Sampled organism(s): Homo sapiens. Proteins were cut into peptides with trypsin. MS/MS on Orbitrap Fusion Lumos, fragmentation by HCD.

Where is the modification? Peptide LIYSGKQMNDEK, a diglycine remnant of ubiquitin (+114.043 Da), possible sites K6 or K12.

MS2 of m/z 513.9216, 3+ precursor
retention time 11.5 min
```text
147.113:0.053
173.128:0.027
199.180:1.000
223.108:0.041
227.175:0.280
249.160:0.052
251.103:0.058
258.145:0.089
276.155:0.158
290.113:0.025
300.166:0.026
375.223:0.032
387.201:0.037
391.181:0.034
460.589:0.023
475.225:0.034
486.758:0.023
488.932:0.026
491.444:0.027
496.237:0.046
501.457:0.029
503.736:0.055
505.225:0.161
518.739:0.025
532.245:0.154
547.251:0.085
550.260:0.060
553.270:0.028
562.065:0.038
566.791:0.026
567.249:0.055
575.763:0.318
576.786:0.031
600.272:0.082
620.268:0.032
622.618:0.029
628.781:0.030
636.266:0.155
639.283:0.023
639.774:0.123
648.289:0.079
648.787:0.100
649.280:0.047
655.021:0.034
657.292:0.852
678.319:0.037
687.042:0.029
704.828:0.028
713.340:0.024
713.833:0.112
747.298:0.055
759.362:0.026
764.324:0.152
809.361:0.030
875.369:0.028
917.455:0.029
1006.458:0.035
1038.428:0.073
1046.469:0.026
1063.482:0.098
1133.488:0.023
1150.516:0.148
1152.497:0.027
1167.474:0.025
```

Localization to K6 is in line with y(2) at 276.155, y(5) at 636.266 and y(6) at 764.324; localization to K12 is not. site: K6 | peptide: LIYSGK[GG]QMNDEK.

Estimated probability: 99%
Peak labels: a(2) 199.18, y(10)^2 657.29, y(9)^2 575.76, b(2) 227.18, y(4) 505.23, y(2) 276.16, y(5) 636.27, y(8)^2 532.25, y(6) 764.32, y(9) 1150.52, y(11)^2 713.83, y(10)-H2O^2+i 648.79, y(8) 1063.48, y(2)-H2O 258.15, y(10)-H2O^2 648.29, int. YSGK[GG] 550.26, int. YS 251.10, y(7)^2 503.74, y(9)-NH3^2 567.25, y(6)-NH3 747.30, y(1) 147.11, int. YS-CO 223.11, int. SGK[GG] 387.20, y(7) 1006.46, y(3) 391.18, y(11)-H2O^2 704.83, int. GK[GG] 300.17, y(9)-NH3 1133.49